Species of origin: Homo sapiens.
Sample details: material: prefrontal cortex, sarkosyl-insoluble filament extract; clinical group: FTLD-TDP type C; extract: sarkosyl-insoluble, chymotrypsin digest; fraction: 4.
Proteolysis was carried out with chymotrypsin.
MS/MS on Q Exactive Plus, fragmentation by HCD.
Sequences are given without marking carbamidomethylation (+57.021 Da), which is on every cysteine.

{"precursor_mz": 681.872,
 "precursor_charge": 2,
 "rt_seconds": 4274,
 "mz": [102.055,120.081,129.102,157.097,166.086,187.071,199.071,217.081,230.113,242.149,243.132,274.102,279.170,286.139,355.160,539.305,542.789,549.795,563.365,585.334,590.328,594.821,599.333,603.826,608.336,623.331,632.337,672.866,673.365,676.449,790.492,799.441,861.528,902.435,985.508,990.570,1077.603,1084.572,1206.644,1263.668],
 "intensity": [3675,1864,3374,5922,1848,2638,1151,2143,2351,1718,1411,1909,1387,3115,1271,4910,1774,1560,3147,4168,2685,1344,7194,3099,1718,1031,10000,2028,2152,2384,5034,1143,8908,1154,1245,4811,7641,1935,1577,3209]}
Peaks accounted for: 102.055 (imm(E)), 120.081 (imm(F)), 129.102 (a2+), 157.097 (b2+), 166.086 (y1+), 187.071 (int(GE)), 199.071 (int(ES-H2O)), 217.081 (int(ES)), 274.102 (int(GES)), 279.170 (y2+), 286.139 (b3+), 355.160 (b4-H2O+), 539.305 (y9++), 542.789 (b10++), 563.365 (y4+), 590.328 (b11-H2O++), 594.821 (y10-H2O++), 599.333 (b11++), 603.826 (y10++), 623.331 (y11-H2O++), 632.337 (y11++), 672.866 (precursor-H2O++), 673.365 (precursor-H2O++ iso1), 676.449 (y5+), 790.492 (y6+), 861.528 (y7+), 990.570 (y8+), 1077.603 (y9+), 1084.572 (b10+), 1206.644 (y10+), 1263.668 (y11+)
Hits:
  VGESEANIRKLF	very strong
PTMs: none | Calculated monoisotopic mass: 1361.7303 Da | Share of listed intensity explained: 86% | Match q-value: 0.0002 | Source protein: Vesicle-fusing ATPase (NSF, P46459) | Taxon: Homo sapiens | Neutral mass: 1361.729 Da | Residues the ladder does not order: R9-K10